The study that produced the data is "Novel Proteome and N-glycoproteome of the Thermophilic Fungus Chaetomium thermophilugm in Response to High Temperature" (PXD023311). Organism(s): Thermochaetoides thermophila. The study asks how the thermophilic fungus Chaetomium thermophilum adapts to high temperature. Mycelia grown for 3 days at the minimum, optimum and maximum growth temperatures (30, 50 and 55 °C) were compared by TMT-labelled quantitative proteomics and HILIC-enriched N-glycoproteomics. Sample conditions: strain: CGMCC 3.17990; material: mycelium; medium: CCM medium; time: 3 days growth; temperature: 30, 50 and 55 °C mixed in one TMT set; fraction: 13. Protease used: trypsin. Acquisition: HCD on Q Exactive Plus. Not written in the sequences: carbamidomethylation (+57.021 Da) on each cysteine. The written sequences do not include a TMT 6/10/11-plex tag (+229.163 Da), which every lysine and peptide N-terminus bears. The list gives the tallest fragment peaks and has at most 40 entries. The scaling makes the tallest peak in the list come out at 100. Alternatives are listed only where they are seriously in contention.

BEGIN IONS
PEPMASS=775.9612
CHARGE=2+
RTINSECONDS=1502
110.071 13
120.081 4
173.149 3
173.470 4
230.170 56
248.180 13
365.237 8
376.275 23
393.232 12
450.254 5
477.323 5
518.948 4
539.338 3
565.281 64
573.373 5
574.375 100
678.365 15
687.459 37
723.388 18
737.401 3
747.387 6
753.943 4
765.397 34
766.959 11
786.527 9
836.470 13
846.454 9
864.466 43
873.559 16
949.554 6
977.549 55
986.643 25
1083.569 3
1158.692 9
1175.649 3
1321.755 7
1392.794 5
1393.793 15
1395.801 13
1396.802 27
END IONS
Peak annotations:
m/z 574.38: y3
m/z 565.28: b3
m/z 230.17: intact tag
m/z 977.55: b7
m/z 864.47: b6
m/z 687.46: y4
m/z 765.40: b5
m/z 986.64: y7
m/z 376.28: y1
m/z 873.56: y6
m/z 678.37: b4
m/z 836.47: a6
m/z 393.23: b1
m/z 766.96: parent-H2O++
m/z 786.53: y5
m/z 846.45: b6-H2O
m/z 1158.69: y9
m/z 365.24: a1
m/z 949.55: a7
m/z 747.39: b5-H2O
m/z 450.25: b2
m/z 477.32: y2
m/z 1175.65: b9
m/z 737.40: a5
Best match: YGDLSVLPTK 99%
Mods: only the fixed ones; Chemical formula: C66[13C]8H121N13[15N]2O20; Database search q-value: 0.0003; Protein's organism: Chaetomium thermophilum; Precursor neutral mass: 1549.908 Da; Order not shown by the fragments: none